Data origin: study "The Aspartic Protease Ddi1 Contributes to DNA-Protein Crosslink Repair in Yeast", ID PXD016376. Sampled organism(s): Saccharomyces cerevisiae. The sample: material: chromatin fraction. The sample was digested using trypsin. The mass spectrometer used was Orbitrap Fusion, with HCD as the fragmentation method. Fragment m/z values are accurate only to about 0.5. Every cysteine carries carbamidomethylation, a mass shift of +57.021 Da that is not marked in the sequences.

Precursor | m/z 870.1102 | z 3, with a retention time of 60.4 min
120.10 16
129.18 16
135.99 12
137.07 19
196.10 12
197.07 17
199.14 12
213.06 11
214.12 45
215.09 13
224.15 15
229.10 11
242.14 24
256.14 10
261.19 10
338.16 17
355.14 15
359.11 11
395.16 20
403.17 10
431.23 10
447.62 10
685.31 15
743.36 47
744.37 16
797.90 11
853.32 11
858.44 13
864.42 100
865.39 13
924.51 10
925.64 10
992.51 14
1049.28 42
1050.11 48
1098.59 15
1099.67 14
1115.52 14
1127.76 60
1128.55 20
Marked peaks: 256.14 = y(2) +TK(+8.01), 403.17 = y(3) +F, 743.36 = y(6) +PNE, 858.44 = y(7) +D, 1049.28 = y(18)^2, 1127.76 = y(20)^2 +GV, 242.14 = b(2) +QL, 355.14 = b(3) +L, 137.07 = y(1)-18, 224.15 = b(2)-18, 338.16 = b(3)-17, 395.16 = b(4)-17, 924.51 = b(17)-18^2, 214.12 = a(2), 864.42 = parent-18^3, 120.10 = imm(F), 744.37 = y(6) M+1
Call: QLLGVDANTLMSLK(+8.01)EEDPNEFTK(+8.01) (good, 90%)
Mods: a heavy SILAC label on K14 and a heavy SILAC label on K23
Calculated monoisotopic mass: 2607.3073 Da
Error: +0.6 ppm
Explained intensity: 59%
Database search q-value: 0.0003
Precursor neutral mass: 2607.309 Da
Order not shown by the fragments: Q1-L2, G4-V5, D6-E16, P18-E20, T22-K23